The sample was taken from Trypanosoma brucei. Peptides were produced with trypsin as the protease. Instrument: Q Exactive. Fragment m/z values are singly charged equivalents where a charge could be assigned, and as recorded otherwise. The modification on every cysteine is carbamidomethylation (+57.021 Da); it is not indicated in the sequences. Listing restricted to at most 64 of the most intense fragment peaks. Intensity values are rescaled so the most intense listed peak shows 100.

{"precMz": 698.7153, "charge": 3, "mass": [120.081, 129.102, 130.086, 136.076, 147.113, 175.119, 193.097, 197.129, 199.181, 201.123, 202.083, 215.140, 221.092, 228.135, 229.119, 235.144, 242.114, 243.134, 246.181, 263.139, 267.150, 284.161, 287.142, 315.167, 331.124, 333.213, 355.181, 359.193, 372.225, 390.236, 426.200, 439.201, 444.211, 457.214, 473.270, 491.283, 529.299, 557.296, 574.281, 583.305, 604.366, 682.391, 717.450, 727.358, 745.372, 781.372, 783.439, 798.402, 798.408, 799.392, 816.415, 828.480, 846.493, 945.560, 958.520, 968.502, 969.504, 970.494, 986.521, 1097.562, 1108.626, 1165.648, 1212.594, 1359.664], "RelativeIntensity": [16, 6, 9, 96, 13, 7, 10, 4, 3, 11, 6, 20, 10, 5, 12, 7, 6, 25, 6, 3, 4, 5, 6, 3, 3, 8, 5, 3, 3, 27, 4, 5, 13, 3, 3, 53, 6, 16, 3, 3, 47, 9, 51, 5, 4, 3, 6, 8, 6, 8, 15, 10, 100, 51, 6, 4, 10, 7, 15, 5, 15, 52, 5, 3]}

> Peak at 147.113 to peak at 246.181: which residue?
For a gap of 99.068, the match is valine (V), with residue mass 99.068.

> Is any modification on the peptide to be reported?
No modifications to list.

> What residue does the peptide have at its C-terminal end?
K, lysine.

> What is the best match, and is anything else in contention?
IESNISTALGYVELLTGSVK (confidence 99%)

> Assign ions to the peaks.
y1-18 at 129.102 | y1-17 at 130.086 | immonium Y at 136.076 | y1 at 147.113 | int GY-28 at 193.097 | int IS at 201.123 | int SN at 202.083 | a2 at 215.140 | int GY at 221.092 | int NI at 228.135 | int VE at 229.119 | int YV-28 at 235.144 | b2 at 243.134 | y2 at 246.181 | int YV at 263.139 | int SNI at 315.167 | int ESN at 331.124 | y3 at 333.213 | int LTGS at 359.193 | y4-18 at 372.225 | y4 at 390.236 | b4-18 at 426.200 | b4 at 444.211 | y5-18 at 473.270 | y5 at 491.283 | a5 at 529.299 | b5 at 557.296 | y6 at 604.366 | y7 at 717.450 | b7-18 at 727.358 | b7 at 745.372 | b8-18 at 798.402 | b8-17 at 799.392 | b8 at 816.415 | y8-18 at 828.480 | y8 at 846.493 | y9 at 945.560 | a10 at 958.520 | b10-18 at 968.502 | b10 at 986.521 | y10 at 1108.626 | y11 at 1165.648

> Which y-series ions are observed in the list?
y1, y2, y3, y4, y5, y6, y7, y8, y9, y10 and y11.

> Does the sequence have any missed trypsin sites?
It has none.

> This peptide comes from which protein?
Present in the outer mitochondrial membrane proteome 10 (Tb11.01.4740, Q382L8), residues 271 to 290.

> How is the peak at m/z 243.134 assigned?
The m/z 243.134 peak is b2, meaning the first 2 residues (IE), charge 1+.